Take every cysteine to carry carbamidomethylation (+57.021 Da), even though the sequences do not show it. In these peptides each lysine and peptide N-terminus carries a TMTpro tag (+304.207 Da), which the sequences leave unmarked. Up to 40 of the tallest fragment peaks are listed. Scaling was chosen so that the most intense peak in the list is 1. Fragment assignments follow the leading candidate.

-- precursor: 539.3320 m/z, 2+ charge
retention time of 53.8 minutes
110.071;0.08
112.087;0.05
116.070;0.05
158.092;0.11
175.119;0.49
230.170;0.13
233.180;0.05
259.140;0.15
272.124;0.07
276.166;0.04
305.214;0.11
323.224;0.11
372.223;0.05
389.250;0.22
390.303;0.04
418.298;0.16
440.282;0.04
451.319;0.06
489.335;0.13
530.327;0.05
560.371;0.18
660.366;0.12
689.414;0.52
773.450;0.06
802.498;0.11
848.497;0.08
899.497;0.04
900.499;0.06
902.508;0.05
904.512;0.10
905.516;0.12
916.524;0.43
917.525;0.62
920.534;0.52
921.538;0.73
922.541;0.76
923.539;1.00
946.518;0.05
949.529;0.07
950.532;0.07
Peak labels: 175.119 (y1), 276.166 (y2), 389.250 (y3), 660.366 (y6), 418.298 (b1), 489.335 (b2), 560.371 (b3), 689.414 (b4), 802.498 (b5), 158.092 (y1-NH3), 259.140 (y2-NH3), 372.223 (y3-NH3), 390.303 (a1), 530.327 (prec-H2O++), 272.124 (internal AAE), 112.087 (R-NH3 immonium), 305.214 (intact tag)
Assignment: LAAEITR, 99%
Mods: only the fixed ones
Chemical formula: C41[13C]7H85N11[15N]2O14
Calculated mass: 1076.6514 Da
Error: -1.9 ppm
Share of listed intensity explained: 33%
Backbone bonds with an ion: 6 of 6

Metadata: Source species: Homo sapiens. The protein sample was treated with trypsin for digestion. Data were collected with HCD fragmentation on Orbitrap Exploris 480.